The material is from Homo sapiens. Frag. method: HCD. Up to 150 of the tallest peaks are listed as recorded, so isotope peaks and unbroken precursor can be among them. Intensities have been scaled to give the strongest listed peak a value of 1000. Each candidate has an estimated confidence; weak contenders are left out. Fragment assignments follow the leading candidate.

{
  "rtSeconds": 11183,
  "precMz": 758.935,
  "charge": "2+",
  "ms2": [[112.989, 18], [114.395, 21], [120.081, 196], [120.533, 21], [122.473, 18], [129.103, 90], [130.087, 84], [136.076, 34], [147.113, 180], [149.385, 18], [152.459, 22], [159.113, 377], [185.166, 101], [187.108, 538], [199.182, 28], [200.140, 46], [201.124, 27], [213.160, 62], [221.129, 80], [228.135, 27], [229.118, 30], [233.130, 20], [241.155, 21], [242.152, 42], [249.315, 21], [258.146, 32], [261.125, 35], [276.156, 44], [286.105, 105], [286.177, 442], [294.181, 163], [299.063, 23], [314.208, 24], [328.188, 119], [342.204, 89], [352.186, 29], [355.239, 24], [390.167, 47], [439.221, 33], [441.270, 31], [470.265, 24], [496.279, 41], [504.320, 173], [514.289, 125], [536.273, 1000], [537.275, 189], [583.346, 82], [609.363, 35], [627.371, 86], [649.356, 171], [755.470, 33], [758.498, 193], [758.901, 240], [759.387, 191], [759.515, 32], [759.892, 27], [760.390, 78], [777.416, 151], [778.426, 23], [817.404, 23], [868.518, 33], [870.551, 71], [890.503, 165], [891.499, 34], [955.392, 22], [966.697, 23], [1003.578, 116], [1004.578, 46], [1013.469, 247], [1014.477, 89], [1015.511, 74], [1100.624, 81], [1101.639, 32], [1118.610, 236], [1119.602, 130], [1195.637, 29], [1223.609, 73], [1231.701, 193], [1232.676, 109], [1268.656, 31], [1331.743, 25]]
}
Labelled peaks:
147.113 y1
276.156 y2
439.221 y3
536.273 y4
649.356 y5
777.416 y6
890.503 y7
1003.578 y8
1118.610 y9
1231.701 y10
187.108 b2
286.177 b3
514.289 b5
627.371 b6
868.518 b8
129.103 y1-H2O
130.087 y1-NH3
258.146 y2-H2O
496.279 b5-H2O
609.363 b6-H2O
159.113 a2
185.166 internal-VL-CO
201.124 internal-LD-CO
213.160 internal-VL
229.118 internal-LD
233.130 internal-PY-CO
242.152 internal-LQ
261.125 internal-PY
328.188 internal-VLD
342.204 internal-LDL
390.167 internal-PYE
441.270 internal-VLDL
470.265 internal-DLLQ
136.076 imm Y
537.275 y4 isotope
778.426 y6 isotope
891.499 y7 isotope
1004.578 y8 isotope
Proposed peptide: SVVLDLLQIPYEK
Confidence: very high, 99%
Calculated mass: 1515.8548 Da
Protein match: Inositol 1,4,5-trisphosphate-gated calcium channel ITPR2 (ITPR2, Q14571)
Species: Homo sapiens
Measured neutral mass: 1515.855 Da